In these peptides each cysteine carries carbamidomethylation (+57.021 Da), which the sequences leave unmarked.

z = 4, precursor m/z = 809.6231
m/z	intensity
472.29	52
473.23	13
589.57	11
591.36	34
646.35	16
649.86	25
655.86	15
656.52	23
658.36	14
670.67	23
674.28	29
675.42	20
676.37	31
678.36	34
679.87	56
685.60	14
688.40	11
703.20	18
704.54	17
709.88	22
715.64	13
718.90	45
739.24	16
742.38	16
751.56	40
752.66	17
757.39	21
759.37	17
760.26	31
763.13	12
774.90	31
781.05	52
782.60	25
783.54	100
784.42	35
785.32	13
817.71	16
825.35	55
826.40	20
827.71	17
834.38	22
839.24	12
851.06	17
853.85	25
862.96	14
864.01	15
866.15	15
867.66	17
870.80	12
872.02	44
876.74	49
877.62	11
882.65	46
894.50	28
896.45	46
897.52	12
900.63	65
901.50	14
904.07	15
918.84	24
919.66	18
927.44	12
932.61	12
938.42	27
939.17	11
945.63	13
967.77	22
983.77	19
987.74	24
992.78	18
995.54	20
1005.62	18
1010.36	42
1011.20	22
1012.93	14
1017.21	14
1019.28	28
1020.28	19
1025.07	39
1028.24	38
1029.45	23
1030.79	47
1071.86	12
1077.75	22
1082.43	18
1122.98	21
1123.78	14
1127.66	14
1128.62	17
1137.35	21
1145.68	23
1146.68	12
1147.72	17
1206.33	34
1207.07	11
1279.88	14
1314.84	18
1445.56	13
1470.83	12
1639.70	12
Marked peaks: y4 at 591.36, y5 at 678.36, y6 at 825.35, y7 at 896.45, y9 at 1082.43, y18^2 at 1017.21, b8 at 995.54, b12^2 at 759.37, b14^2 at 872.02, b15^2 at 900.63, b17^2 at 992.78, b18^2 at 1028.24, b19^2 at 1077.75, b21^3 at 781.05, b22^2 at 1206.33, b23^2 at 1279.88, b24^3 at 882.65, b27^3 at 1030.79, b14-H2O^2 at 862.96, y13^2 or b19^3 at 718.90, y6 isotope at 826.40, y7 isotope at 897.52
Candidates, best first:
* DGW(ox)HSWPIAHQWPQGPSAVDAAFSWEEK (outside chance)
* DGWHSW(ox)PIAHQWPQGPSAVDAAFSWEEK (outside chance)
* DGWHSWPIAHQW(ox)PQGPSAVDAAFSWEEK (outside chance)
* DGWH(ox)SWPIAHQWPQGPSAVDAAFSWEEK (outside chance)
Neutral mass: 3234.463 Da

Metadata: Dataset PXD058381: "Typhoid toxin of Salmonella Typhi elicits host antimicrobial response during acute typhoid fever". Species sampled: Homo sapiens. Sample details: material: blood plasma, immunodepleted of 14 abundant proteins. enzyme=trypsin. Mass spectrometer LTQ Orbitrap Elite, fragmentation CID. Low-resolution MS/MS; allow 0.5 m/z on fragment masses.